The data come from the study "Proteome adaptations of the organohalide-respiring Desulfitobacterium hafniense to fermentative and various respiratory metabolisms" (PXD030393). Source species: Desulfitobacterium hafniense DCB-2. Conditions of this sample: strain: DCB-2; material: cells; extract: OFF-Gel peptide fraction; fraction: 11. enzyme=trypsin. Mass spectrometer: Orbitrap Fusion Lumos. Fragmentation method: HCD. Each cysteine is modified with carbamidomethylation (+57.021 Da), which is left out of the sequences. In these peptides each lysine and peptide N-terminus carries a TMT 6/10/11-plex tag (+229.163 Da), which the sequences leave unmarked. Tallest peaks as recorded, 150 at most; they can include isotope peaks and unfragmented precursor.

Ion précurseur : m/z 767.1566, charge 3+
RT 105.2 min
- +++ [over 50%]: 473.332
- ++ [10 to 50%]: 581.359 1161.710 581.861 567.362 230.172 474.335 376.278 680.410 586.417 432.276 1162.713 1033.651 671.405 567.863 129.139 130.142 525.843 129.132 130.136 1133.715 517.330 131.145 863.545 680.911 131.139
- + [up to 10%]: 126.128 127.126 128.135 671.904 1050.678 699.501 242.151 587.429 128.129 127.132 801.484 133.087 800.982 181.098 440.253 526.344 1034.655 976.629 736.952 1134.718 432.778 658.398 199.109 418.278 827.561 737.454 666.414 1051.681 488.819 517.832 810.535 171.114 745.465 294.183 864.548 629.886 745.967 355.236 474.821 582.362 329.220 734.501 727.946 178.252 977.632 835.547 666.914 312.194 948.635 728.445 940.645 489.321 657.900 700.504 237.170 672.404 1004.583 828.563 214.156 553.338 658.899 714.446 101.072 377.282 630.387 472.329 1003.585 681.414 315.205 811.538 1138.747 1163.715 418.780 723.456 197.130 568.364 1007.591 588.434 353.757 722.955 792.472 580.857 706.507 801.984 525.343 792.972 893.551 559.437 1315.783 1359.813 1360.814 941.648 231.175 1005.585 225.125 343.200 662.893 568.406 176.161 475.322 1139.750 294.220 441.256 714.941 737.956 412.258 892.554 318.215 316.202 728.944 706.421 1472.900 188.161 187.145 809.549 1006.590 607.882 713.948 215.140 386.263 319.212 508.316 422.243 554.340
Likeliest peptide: KFELGQPTLQLLPK
Estimated confidence: 0.99
Also possible: nothing close
Mods: only the fixed ones
Formula: C100[13C]12H186N21[15N]3O26
Calculated monoisotopic mass: 2298.4284 Da
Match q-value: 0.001
Species: Desulfitobacterium hafniense
Residues the ladder does not order: none
Ions assigned: 376.278 -> y1, 473.332 -> y2, 237.170 -> y2^2+, 586.417 -> y3, 699.501 -> y4, 827.561 -> y5, 940.645 -> y6, 1138.747 -> y8, 587.429 -> b1, 294.220 -> b1^2+, 734.501 -> b2, 863.545 -> b3, 432.276 -> b3^2+, 976.629 -> b4, 488.819 -> b4^2+, 1033.651 -> b5, 517.330 -> b5^2+, 1161.710 -> b6, 581.359 -> b6^2+, 629.886 -> b7^2+, 1359.813 -> b8, 680.410 -> b8^2+, 1472.900 -> b9, 736.952 -> b9^2+, 800.982 -> b10^2+, 568.406 -> y3-H2O, 810.535 -> y5-NH3, 671.405 -> b8-H2O^2+, 727.946 -> b9-H2O^2+, 792.472 -> b10-NH3^2+, 559.437 -> a1, 706.507 -> a2, 835.547 -> a3, 948.635 -> a4, 1133.715 -> a6, 171.114 -> internal LG, 181.098 -> internal PT-H2O, 187.145 -> internal TL-CO, 197.130 -> internal TL-H2O, 199.109 -> internal PT, 214.156 -> internal LQ-CO, 215.140 -> internal TL, 242.151 -> internal LQ, 294.183 -> internal PTL-H2O, 312.194 -> internal PTL, 343.200 -> internal TLQ, 355.236 -> internal LQL, 440.253 -> internal QPTL, 553.338 -> internal PTLQL, 101.072 -> Imm-Q, 230.172 -> whole tag, 126.128 -> reporter, 127.126 -> reporter, 127.132 -> reporter, 128.129 -> reporter, 128.135 -> reporter, 129.132 -> reporter, 129.139 -> reporter, 130.136 -> reporter, 130.142 -> reporter, 131.139 -> reporter, 131.145 -> reporter, 231.175 -> whole tag isotope, 377.282 -> y1 isotope, 432.778 -> b3^2+ isotope, 441.256 -> internal QPTL isotope, 474.335 -> y2 isotope, 489.321 -> b4^2+ isotope, 517.832 -> b5^2+ isotope, 554.340 -> internal PTLQL isotope, 581.861 -> b6^2+ isotope, 582.362 -> b6^2+ 2nd isotope, 588.434 -> b1 isotope, 630.387 -> b7^2+ isotope, 671.904 -> b8-H2O^2+ isotope, 672.404 -> b8-H2O^2+ 2nd isotope, 680.911 -> b8^2+ isotope, 681.414 -> b8^2+ 2nd isotope, 700.504 -> y4 isotope, 728.445 -> b9-H2O^2+ isotope, 728.944 -> b9-H2O^2+ 2nd isotope, 737.454 -> b9^2+ isotope, 737.956 -> b9^2+ 2nd isotope, 792.972 -> b10-NH3^2+ isotope, 801.484 -> b10^2+ isotope, 801.984 -> b10^2+ 2nd isotope, 811.538 -> y5-NH3 isotope, 828.563 -> y5 isotope, 864.548 -> b3 isotope, 941.648 -> y6 isotope, 977.632 -> b4 isotope, 1034.655 -> b5 isotope, 1134.718 -> a6 isotope, 1139.750 -> y8 isotope, 1162.713 -> b6 isotope, 1163.715 -> b6 2nd isotope, 1360.814 -> b8 isotope